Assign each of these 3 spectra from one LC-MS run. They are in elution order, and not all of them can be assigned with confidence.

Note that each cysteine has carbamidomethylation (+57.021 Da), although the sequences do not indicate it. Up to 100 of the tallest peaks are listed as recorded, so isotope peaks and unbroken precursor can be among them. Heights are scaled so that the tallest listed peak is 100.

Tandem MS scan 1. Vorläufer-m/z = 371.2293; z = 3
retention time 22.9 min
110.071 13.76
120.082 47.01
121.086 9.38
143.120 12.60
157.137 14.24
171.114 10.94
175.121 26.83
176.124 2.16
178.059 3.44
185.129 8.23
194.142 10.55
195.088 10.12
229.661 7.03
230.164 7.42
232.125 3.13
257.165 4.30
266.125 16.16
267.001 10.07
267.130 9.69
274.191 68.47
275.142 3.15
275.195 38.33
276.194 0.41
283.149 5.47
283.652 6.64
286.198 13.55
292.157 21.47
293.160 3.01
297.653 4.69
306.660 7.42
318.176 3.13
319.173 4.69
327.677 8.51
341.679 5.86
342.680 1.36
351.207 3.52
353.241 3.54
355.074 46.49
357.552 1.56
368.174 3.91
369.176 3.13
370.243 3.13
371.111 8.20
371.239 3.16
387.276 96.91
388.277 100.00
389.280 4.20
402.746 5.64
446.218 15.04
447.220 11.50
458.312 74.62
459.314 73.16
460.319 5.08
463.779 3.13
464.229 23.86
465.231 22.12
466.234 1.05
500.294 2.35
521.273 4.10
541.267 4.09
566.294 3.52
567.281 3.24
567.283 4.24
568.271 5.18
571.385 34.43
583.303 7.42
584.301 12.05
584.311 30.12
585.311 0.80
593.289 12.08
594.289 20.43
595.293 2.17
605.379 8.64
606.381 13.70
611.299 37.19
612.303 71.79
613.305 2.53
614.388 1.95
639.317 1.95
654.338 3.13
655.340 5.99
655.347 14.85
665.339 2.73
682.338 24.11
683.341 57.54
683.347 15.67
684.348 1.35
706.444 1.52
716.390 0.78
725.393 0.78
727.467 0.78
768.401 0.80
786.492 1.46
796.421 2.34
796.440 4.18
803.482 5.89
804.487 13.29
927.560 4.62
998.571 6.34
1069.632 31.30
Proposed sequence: not identified
Measured neutral mass: 1110.666 Da

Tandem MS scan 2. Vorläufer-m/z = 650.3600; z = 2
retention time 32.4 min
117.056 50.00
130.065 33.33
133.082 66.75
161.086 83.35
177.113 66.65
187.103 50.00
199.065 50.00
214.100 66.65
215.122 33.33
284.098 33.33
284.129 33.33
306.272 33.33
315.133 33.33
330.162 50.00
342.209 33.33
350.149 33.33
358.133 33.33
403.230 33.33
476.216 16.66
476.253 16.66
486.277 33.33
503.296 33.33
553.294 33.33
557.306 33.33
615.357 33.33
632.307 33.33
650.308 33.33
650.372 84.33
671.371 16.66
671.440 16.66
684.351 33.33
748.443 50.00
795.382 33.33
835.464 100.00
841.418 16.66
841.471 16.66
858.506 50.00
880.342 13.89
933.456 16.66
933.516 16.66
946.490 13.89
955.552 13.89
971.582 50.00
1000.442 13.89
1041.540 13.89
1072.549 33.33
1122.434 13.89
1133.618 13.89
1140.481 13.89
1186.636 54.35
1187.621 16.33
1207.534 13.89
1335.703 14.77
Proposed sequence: unidentified
Measured neutral mass: 1298.705 Da

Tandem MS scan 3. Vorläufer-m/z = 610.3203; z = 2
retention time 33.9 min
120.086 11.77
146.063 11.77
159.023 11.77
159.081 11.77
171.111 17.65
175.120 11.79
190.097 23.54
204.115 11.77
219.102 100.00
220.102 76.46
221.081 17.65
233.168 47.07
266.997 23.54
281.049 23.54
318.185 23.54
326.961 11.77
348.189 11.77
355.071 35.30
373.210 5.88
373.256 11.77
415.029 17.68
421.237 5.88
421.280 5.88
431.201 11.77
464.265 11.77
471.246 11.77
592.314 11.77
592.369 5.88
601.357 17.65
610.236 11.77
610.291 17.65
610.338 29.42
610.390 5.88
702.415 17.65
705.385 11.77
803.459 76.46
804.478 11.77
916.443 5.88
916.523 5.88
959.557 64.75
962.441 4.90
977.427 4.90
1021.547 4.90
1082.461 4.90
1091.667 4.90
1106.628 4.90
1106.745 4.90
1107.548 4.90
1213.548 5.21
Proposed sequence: no reliable match
Measured neutral mass: 1218.626 Da

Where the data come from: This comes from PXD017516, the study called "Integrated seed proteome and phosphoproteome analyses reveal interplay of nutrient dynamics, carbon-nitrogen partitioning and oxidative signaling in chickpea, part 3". Origin (species): Cicer arietinum. enzyme=trypsin. Instrument for these spectra: TripleTOF 6600.